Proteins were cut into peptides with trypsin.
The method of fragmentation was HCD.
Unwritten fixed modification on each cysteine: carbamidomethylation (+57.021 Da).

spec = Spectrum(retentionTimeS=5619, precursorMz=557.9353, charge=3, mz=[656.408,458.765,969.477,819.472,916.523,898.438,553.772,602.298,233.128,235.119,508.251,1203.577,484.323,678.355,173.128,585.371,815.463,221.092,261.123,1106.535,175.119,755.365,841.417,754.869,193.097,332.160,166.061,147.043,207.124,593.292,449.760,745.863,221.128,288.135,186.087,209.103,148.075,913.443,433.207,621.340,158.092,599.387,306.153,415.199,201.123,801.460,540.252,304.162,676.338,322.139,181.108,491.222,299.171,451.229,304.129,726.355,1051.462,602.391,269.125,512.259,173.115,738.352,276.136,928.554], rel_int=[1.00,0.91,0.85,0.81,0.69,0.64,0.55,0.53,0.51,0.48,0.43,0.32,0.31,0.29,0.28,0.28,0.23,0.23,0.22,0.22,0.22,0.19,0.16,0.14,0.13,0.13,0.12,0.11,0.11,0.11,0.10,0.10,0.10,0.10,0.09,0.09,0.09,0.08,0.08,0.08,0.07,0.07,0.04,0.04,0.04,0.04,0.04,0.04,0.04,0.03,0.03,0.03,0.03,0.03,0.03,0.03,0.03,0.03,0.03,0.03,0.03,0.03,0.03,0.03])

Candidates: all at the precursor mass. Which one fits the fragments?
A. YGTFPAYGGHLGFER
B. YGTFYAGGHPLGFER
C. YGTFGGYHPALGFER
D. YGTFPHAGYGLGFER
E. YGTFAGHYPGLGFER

YGTFPHAGYGLGFER, choice D. Matching b and y ions: 14 for A, 13 for B, 12 for C, 17 for D and 14 for E.

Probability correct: 99%
Identified fragments: y9+ 969.477; y8+ 898.438; y10++ 553.772; y11++ 602.298; internal PH 235.119; y4+ 508.251; y6+ 678.355; b2+ 221.092; y10+ 1106.535; y1+ 175.119; y14++ iso1 755.365; y7+ 841.417; y14++ 754.869; a2+ 193.097; internal PH-CO 207.124; y11-H2O++ 593.292; y14-H2O++ 745.863; internal HA 209.103; y5+ 621.340; y1-NH3+ 158.092; internal PHA 306.153; y2+ 304.162; b3+ 322.139; internal HA-CO 181.108; y4-NH3+ 491.222; y3+ 451.229; b3-H2O+ 304.129; y13++ 726.355; b10+ 1051.462
Likely also present: SLPYATPLVR/2 at m/z 558.82, with b2+ 201.123; y4+ 484.323; y5+ 585.371; y6+ 656.408; y7+ 819.472; y8+ 916.523